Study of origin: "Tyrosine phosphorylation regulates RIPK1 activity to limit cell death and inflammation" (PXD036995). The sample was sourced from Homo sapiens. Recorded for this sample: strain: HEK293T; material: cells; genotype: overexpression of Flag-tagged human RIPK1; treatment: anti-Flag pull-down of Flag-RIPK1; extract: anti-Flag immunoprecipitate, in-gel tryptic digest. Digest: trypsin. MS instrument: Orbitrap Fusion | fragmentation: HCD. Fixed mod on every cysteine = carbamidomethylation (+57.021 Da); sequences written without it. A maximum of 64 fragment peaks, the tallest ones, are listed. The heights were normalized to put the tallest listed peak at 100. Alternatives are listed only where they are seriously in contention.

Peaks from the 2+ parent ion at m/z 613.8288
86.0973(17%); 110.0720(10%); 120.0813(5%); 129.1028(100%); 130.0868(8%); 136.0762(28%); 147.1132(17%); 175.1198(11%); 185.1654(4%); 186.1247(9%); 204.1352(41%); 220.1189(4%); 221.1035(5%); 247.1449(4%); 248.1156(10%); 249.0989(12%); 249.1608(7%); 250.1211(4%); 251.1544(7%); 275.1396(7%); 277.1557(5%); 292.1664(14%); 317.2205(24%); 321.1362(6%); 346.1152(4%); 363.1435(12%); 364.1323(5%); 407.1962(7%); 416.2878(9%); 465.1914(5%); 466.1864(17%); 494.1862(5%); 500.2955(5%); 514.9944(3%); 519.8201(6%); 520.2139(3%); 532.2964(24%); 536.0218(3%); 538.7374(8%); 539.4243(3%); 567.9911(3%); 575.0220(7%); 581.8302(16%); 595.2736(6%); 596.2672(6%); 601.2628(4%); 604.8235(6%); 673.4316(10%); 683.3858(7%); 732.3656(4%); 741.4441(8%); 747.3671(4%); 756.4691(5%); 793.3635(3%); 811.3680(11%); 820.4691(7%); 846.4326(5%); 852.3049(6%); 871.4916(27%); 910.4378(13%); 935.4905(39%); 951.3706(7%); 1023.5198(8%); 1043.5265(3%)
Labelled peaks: {"147.1132": "y1 +K", "204.1352": "y2 +G", "317.2205": "y3 +L", "416.2878": "y4 +V", "673.4316": "y7 +GTV", "820.4691": "y8 +M(ox)", "935.4905": "y9 +D", "532.2964": "y10²⁺ +K", "292.1664": "b2 +YK", "407.1962": "b3 +D", "811.3680": "b7", "910.4378": "b8 +V", "1023.5198": "b9 +L", "129.1028": "y1-H2O", "130.0868": "y1-NH3", "186.1247": "y2-H2O", "756.4691": "y8-CH4SO", "871.4916": "y9-CH4SO", "500.2955": "y10-CH4SO²⁺", "275.1396": "b2-NH3", "747.3671": "b7-CH4SO", "793.3635": "b7-H2O", "581.8302": "prec-CH4SO²⁺", "604.8235": "prec-H2O²⁺", "86.0973": "imm. L/I", "136.0762": "imm. Y"}
Rank 1: YKDM(ox)GTVVLGK (prob. 0.99)
PTMs: oxidation on M4
Elemental formula: C54H91N13O17S
Calculated monoisotopic mass: 1225.6377 Da
Precursor error: +4.4 ppm
Backbone bonds with an ion: 8 of 10
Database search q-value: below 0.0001
Order taken from the database: G5-V7